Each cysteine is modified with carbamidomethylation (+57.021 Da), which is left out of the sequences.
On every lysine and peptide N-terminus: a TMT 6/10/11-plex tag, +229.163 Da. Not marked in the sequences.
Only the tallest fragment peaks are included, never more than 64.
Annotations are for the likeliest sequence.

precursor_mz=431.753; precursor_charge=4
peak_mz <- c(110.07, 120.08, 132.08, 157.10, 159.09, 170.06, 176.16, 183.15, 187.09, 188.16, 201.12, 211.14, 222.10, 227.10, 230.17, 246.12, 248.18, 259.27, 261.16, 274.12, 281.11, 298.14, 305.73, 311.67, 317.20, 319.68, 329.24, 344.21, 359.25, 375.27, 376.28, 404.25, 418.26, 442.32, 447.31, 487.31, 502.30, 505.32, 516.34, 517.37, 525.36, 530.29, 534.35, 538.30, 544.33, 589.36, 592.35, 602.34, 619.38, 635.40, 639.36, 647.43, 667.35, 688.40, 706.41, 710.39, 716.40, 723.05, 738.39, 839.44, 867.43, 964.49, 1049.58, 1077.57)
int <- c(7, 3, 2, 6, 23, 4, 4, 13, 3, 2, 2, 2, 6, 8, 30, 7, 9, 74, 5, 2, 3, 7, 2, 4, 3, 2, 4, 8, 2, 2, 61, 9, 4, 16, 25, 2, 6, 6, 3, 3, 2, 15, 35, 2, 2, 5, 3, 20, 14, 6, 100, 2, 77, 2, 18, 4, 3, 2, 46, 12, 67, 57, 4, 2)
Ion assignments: imm(H) at 110.07; imm(W) at 159.09; internal PI-CO at 183.15; internal LS at 201.12; internal PI at 211.14; internal EP at 227.10; whole tag at 230.17; internal AEP at 298.14; b1 at 344.21; y1-NH3 at 359.25; y1 at 376.28; y2 at 447.31; a2 at 502.30; y3-H2O at 516.34; b2 at 530.29; y3 at 534.35; y4 at 647.43; b3 at 667.35; b4 at 738.39; a5 at 839.44; b5 at 867.43; b6 at 964.49; a7 at 1049.58; b7 at 1077.57
Proposed sequence: NWHAEPILSAK (99%)
PTMs: only the fixed ones | Formula: C74[13C]8H128N18[15N]2O20 | Monoisotopic mass: 1722.9823 Da | Bonds covered: 10 of 10 | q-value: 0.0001 | Protein: Alkaline phosphatase 4 (phoA, P19406) | Position in protein: 344-354 | Precursor neutral mass: 1722.983 Da

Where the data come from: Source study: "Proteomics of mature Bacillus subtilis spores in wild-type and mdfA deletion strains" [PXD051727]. Taxon: Bacillus subtilis PY79. Sample conditions: strain: PY79; material: mature spores; extract: high pH reversed-phase peptide fraction; fraction: 6. The enzyme used for digestion was trypsin. The instrument in this experiment was Orbitrap Fusion.